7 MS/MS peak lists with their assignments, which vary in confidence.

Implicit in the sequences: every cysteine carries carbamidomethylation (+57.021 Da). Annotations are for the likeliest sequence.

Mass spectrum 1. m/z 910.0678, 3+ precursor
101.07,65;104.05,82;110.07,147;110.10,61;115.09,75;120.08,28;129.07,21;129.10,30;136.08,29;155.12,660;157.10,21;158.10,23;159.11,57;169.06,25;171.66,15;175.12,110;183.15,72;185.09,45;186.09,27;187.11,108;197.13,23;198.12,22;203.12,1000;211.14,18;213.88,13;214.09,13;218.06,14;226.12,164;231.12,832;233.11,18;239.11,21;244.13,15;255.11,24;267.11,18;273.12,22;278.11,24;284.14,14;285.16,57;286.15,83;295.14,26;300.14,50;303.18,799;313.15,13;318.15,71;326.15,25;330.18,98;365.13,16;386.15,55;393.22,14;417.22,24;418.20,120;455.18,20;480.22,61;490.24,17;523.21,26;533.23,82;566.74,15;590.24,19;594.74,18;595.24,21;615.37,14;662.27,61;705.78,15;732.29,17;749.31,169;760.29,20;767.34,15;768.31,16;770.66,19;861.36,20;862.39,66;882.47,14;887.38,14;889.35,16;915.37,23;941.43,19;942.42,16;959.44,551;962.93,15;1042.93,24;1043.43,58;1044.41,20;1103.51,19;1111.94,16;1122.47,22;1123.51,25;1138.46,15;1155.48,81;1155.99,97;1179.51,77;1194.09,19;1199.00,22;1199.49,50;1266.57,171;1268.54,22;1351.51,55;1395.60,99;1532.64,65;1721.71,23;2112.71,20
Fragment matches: 175.12 is y1 +R, 303.18 is y2 +Q, 418.20 is y3 +D, 533.23 is y4 +D, 662.27 is y5 +E, 749.31 is y6 +S, 862.39 is y7 +L, 959.44 is y8 +P, 480.22 is y8(2+), 1179.51 is y10 +GY, 1266.57 is y11 +S, 1395.60 is y12 +E, 962.93 is y17(2+), 1042.93 is y18(2+) +C, 1155.48 is y20(2+) +PQ, 1199.00 is y21(2+) +S, 231.12 is b2 +VM, 330.18 is b3 +V, 417.22 is b4 +S, 286.15 is y2-NH3, 941.43 is y8-H2O, 942.42 is y8-NH3, 203.12 is a2, 157.10 is internal-SP-CO, 159.11 is internal-VS-CO, 183.15 is internal-PL-CO, 185.09 is internal-SP, 187.11 is internal-VS, 198.12 is internal-PQ-CO, 211.14 is internal-PL, 218.06 is internal-CG, 226.12 is internal-PQ, 239.11 is internal-TH, 267.11 is internal-HE, 295.14 is internal-SPQ-H2O, 300.14 is internal-MVS-H2O, 313.15 is internal-SPQ, 318.15 is internal-MVS, 326.15 is internal-STH, 365.13 is internal-CGF, 386.15 is internal-PQC, 455.18 is internal-STHE, 590.24 is internal-PQCGF, 101.07 is Imm-Q, 104.05 is Imm-M, 110.07 is Imm-H, 120.08 is Imm-F, 136.08 is Imm-Y, 1043.43 is y18(2+) 13C
Best match: VMVSPQCGFSTHESGYPLSEDDQR with an M+2 precursor
Match probability: 98%

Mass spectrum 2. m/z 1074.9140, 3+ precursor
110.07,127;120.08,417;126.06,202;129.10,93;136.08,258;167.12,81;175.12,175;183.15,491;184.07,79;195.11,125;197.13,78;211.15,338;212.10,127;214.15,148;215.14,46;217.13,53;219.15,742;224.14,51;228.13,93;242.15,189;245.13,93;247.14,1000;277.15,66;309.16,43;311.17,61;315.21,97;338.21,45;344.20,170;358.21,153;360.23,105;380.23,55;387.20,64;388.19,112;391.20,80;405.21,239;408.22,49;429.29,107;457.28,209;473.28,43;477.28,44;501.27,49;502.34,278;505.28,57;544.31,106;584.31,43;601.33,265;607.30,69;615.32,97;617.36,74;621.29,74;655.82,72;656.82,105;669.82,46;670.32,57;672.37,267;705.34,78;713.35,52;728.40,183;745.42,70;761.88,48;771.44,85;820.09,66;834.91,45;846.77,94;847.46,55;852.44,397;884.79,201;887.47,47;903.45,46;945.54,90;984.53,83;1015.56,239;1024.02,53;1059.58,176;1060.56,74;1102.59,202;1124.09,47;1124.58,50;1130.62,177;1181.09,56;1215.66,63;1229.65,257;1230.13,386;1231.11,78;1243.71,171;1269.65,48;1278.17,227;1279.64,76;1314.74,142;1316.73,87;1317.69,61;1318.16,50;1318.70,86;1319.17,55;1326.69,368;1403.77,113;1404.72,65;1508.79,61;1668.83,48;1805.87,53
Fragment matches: 175.12 is y1 +R, 502.34 is y4 +TLI, 617.36 is y5 +D, 745.42 is y6 +Q, 945.54 is y8 +SL, 473.28 is y8(2+), 1059.58 is y9 +N, 1130.62 is y10 +A, 1243.71 is y11 +L, 1314.74 is y12 +A, 1508.79 is y14 +GH, 1668.83 is y15 +C, 834.91 is y15(2+), 903.45 is y16(2+) +H, 1024.02 is y19(2+) +GAL, 1124.09 is y21(2+) +VT, 1181.09 is y22(2+) +N, 1229.65 is y23(2+) +P, 1278.17 is y24(2+) +P, 1326.69 is y25(2+) +P, 247.14 is b2 +FV, 360.23 is b3 +I, 457.28 is b4 +P, 728.40 is y6-NH3, 1269.65 is y24-NH3(2+), 1317.69 is y25-H2O(2+), 1318.16 is y25-NH3(2+), 1215.66 is b12-NH3, 1230.13 is b24-H2O(2+), 219.15 is a2, 429.29 is a4, 167.12 is internal-PP-CO, 183.15 is internal-IP-CO, 195.11 is internal-PP, 197.13 is internal-TL-H2O, 211.15 is internal-IP, 212.10 is internal-PN, 214.15 is internal-LQ-CO, 215.14 is internal-TL, 242.15 is internal-LQ, 309.16 is internal-PPN, 311.17 is internal-PNV, 408.22 is internal-PPNV, 505.28 is internal-PPPNV, 110.07 is Imm-H, 120.08 is Imm-F
Best match: FVIPLPPPNVTGALHCGHALANSLQDTLIR with an M+1 precursor
Match probability: 99%

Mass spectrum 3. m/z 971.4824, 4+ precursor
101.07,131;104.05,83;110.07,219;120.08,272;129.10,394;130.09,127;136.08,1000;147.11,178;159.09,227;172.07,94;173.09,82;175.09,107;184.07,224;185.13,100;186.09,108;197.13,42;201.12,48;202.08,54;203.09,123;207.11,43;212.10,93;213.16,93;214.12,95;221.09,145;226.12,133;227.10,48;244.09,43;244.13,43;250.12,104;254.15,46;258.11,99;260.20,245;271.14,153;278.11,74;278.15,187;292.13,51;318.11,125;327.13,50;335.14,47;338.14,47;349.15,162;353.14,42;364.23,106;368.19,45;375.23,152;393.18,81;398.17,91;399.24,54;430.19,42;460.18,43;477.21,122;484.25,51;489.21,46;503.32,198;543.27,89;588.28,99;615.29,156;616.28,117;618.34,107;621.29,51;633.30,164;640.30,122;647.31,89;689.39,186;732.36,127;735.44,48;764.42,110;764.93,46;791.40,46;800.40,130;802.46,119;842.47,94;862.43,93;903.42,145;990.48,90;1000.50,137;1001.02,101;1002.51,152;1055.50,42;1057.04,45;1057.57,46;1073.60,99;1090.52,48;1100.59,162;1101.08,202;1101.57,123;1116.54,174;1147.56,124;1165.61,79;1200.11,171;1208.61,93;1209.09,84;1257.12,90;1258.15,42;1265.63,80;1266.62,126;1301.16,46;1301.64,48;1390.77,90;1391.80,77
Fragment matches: 147.11 is y1 +K, 260.20 is y2 +L, 375.23 is y3 +D, 503.32 is y4 +K, 618.34 is y5 +D, 689.39 is y6 +A, 802.46 is y7 +L, 1073.60 is y10 +ASL, 1390.77 is y13 +GFL, 764.42 is y14(2+) +H, 842.47 is y16(2+) +GV, 1001.02 is y19(2+) +N(+0.98)SD, 1057.57 is y20(2+) +L, 1101.08 is y21(2+) +S, 1165.61 is y22(2+) +E, 1209.09 is y23(2+) +S, 1301.64 is y25(2+) +AN, 221.09 is b2 +YG, 292.13 is b3 +A, 349.15 is b4 +G, 477.21 is b5 +Q, 633.30 is b7 +GV, 732.36 is b8 +V, 903.42 is b10 +GN, 1002.51 is b11 +V, 1116.54 is b12 +N, 129.10 is y1-H2O, 130.09 is y1-NH3, 1200.11 is y23-H2O(2+), 1257.12 is y24-H2O(2+), 203.09 is b2-H2O, 460.18 is b5-NH3, 615.29 is b7-H2O, 616.28 is b7-NH3, 172.07 is internal-GN, 185.13 is internal-LA, 186.09 is internal-GQ, 201.12 is internal-SL, 202.08 is internal-NS, 214.12 is internal-NV, 244.13 is internal-DK, 250.12 is internal-NY-CO, 271.14 is internal-VGN, 278.11 is internal-NY, 430.19 is internal-ADKD, 101.07 is Imm-Q, 110.07 is Imm-H, 120.08 is Imm-F, 136.08 is Imm-Y
Best match: YGAGQGVVGNVNYANSESLN(+0.98)SDGVHGFLASLLADKDLK with an M+2 precursor
Match probability: 80%
Runners-up: YGAGQGVVGNVNYANSESLNSDGVHGFLASLLADKDLK with an M+3 precursor (10%); something unlisted (10%)
Deamidation and a 13C precursor both add about 1 Da.

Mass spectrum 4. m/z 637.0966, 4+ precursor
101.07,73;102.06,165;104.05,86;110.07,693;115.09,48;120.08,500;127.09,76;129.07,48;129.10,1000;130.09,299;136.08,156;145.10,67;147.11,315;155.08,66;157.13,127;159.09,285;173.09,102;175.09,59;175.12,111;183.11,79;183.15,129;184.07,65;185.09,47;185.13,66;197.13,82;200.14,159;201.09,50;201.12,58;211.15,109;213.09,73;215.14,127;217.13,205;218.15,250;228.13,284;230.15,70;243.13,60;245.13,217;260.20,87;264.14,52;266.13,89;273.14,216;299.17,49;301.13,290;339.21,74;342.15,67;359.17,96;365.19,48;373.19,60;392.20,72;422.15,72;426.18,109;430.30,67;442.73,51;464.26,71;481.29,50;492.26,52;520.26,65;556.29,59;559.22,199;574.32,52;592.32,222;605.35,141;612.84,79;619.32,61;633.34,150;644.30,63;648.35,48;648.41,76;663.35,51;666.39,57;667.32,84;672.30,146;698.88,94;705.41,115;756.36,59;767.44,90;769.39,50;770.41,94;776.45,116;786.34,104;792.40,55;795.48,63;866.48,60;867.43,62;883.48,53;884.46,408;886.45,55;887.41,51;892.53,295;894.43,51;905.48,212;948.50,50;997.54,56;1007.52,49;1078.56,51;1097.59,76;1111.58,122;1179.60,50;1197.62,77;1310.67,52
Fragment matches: 147.11 is y1 +K, 218.15 is y2 +A, 884.46 is y8, 442.73 is y8(2+), 997.54 is y9 +I, 1111.58 is y10 +N, 556.29 is y10(2+), 612.84 is y11(2+) +L, 648.35 is y12(2+) +A, 698.88 is y13(2+) +T, 228.13 is b2 +LN, 464.26 is b4 +VH, 592.32 is b5 +Q, 705.41 is b6 +I, 776.45 is b7 +A, 905.48 is b8 +E, 129.10 is y1-H2O, 130.09 is y1-NH3, 201.12 is y2-NH3, 769.39 is y7-H2O, 867.43 is y8-NH3, 1097.59 is b20-NH3(2+), 200.14 is a2, 299.17 is internal-ALN, 365.19 is internal-VHQ, 481.29 is internal-NIPR, 667.32 is internal-PRPNSD, 101.07 is Imm-Q, 102.06 is Imm-E, 110.07 is Imm-H
Best match: LNVHQIAELETALNIPRPNSDAK with an M+2 precursor
Match probability: 99%

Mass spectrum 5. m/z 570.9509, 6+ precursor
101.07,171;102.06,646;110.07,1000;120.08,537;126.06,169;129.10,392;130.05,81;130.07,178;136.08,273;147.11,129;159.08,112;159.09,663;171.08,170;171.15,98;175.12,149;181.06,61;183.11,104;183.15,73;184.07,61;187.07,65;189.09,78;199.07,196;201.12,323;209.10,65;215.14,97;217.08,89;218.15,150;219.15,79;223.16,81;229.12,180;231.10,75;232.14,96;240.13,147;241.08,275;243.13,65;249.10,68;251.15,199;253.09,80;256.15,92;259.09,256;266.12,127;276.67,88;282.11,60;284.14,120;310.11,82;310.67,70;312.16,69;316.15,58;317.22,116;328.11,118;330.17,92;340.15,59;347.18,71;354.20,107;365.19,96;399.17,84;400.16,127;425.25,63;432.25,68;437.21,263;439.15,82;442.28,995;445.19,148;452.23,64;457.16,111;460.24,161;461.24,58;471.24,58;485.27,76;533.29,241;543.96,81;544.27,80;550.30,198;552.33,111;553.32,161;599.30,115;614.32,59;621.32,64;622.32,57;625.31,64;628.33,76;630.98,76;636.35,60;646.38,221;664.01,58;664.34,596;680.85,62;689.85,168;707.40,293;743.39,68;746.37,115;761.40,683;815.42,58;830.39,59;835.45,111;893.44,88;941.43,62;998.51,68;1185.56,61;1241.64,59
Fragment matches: 175.12 is y1 +R, 232.14 is y2 +G, 442.28 is y4 +PL, 707.40 is y6 +HQ, 354.20 is y6(2+), 835.45 is y7 +Q, 998.51 is y8 +Y, 1241.64 is y11 +ATA, 621.32 is y11(2+), 689.85 is y12(2+) +H, 630.98 is y16(3+), 664.01 is y17(3+) +V, 217.08 is b2 +ES, 425.25 is y4-NH3, 553.32 is y5-NH3, 680.85 is y12-H2O(2+), 199.07 is b2-H2O, 328.11 is b3-H2O, 457.16 is b4-H2O, 941.43 is b8-H2O, 102.06 is a1, 189.09 is a2, 400.16 is internal-FDH, 445.19 is internal-SEEV, 461.24 is internal-VVFD, 485.27 is internal-VEKQ, 101.07 is Imm-Q, 110.07 is Imm-H, 120.08 is Imm-F, 136.08 is Imm-Y, 664.34 is y17(3+) 13C
Best match: ESEEVEKQLEEVVFDHLHATAYQHQPLGR with an M+2 precursor
Match probability: 90%

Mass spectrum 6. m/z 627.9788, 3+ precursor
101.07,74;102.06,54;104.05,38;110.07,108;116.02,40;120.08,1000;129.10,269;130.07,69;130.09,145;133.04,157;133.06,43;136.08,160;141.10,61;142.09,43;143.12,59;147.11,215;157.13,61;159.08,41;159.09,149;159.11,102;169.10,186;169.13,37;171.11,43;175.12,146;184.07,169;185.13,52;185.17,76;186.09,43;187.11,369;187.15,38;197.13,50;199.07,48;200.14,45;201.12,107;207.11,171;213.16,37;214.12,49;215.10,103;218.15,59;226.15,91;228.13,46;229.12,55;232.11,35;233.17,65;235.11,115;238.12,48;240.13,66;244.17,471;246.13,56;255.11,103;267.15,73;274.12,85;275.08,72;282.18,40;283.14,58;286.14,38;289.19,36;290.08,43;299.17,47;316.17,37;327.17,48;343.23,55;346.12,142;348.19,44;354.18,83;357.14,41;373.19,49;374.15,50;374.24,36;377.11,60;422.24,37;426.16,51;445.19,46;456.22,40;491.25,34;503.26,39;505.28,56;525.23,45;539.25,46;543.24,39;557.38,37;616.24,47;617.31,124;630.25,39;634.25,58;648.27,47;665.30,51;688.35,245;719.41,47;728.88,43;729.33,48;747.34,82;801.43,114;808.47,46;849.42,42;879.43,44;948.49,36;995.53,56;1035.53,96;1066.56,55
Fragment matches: 147.11 is y1 +K, 244.17 is y2 +P, 343.23 is y3 +V, 503.26 is y4 +C, 617.31 is y5 +N, 688.35 is y6 +A, 801.43 is y7 +L, 948.49 is y8 +F, 1035.53 is y9 +S, 187.11 is b2 +VS, 634.25 is b6, 747.34 is b7 +L, 129.10 is y1-H2O, 130.09 is y1-NH3, 226.15 is y2-H2O, 169.10 is b2-H2O, 240.13 is b3-H2O, 327.17 is b4-H2O, 616.24 is b6-H2O, 729.33 is b7-H2O, 159.11 is a2, 157.13 is internal-LA-CO, 159.08 is internal-SA, 169.13 is internal-VP-CO, 185.13 is internal-LA, 185.17 is internal-LV-CO, 186.09 is internal-AN, 197.13 is internal-VP, 207.11 is internal-SF-CO, 213.16 is internal-LV, 235.11 is internal-SF, 246.13 is internal-CL-CO, 274.12 is internal-CL, 275.08 is internal-NC, 290.08 is internal-EC, 299.17 is internal-LAN, 346.12 is internal-ANC, 348.19 is internal-SFL, 373.19 is internal-CLV, 374.15 is internal-NCV, 377.11 is internal-SEC, 102.06 is Imm-E, 120.08 is Imm-F, 133.04 is Imm-C(cam)
Best match: VSASECLVSFLANCVPK with an M+1 precursor
Match probability: 99%

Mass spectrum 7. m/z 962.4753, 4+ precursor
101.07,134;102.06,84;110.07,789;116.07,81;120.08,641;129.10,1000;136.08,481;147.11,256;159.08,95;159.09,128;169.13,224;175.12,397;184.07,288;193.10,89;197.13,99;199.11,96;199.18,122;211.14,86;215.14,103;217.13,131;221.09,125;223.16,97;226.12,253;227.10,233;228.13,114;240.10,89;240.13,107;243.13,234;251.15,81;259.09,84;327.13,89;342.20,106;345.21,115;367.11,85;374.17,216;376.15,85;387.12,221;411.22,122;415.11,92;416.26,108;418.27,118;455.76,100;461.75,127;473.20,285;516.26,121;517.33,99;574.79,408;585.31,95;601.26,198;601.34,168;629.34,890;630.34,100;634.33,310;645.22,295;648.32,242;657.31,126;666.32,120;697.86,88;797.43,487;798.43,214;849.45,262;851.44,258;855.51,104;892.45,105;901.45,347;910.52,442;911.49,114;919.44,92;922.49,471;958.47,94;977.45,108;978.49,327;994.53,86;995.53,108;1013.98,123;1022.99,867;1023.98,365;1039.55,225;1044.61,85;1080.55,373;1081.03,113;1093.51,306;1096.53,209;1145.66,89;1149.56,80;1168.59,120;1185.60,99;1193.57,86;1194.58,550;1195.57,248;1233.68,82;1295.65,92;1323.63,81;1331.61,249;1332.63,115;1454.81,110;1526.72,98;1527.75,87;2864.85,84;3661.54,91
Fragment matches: 175.12 is y1 +R, 416.26 is y3 +LQ, 849.45 is y7, 978.49 is y8 +E, 1093.51 is y9 +D, 1194.58 is y10 +T, 1331.61 is y11 +H, 666.32 is y11(2+), 1022.99 is y17(2+), 1096.53 is y18(2+) +F, 516.26 is b4, 629.34 is b5 +I, 797.43 is b7 +PA, 910.52 is b8 +L, 455.76 is b8(2+), 1039.55 is b9 +E, 1168.59 is b10 +E, 1526.72 is b14, 901.45 is b16(2+) +KF, 657.31 is y11-H2O(2+), 1013.98 is y17-H2O(2+), 120.08 is b2-NH3(2+), 892.45 is b16-H2O(2+), 159.08 is internal-TG, 211.14 is internal-IP, 215.14 is internal-LE-CO, 223.16 is internal-LH-CO, 243.13 is internal-LE, 251.15 is internal-LH, 259.09 is internal-EE, 374.17 is internal-EMI, 411.22 is internal-PALE, 473.20 is internal-PPYD, 601.26 is internal-PPYDQ, 101.07 is Imm-Q, 102.06 is Imm-E, 110.07 is Imm-H, 136.08 is Imm-Y
Best match: RVEMIPALEEATGEKFPPYDQLHTDETNAFLQR with an M+1 precursor
Match probability: 99%

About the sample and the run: Sample origin: Neurospora crassa. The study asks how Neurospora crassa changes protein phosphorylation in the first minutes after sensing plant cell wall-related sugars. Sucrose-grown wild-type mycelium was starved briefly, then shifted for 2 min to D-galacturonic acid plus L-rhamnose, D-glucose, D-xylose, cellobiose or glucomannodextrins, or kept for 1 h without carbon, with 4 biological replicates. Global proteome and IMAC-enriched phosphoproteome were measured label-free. Sample conditions: strain: FGSC 2489; genotype: wild type; medium: Vogel's salts, pre-grown on 2% sucrose; treatment: D-galacturonic acid + L-rhamnose; dose: 1 mM each; time: 2 minute. The digest was prepared with trypsin. The measurements were made on Q Exactive.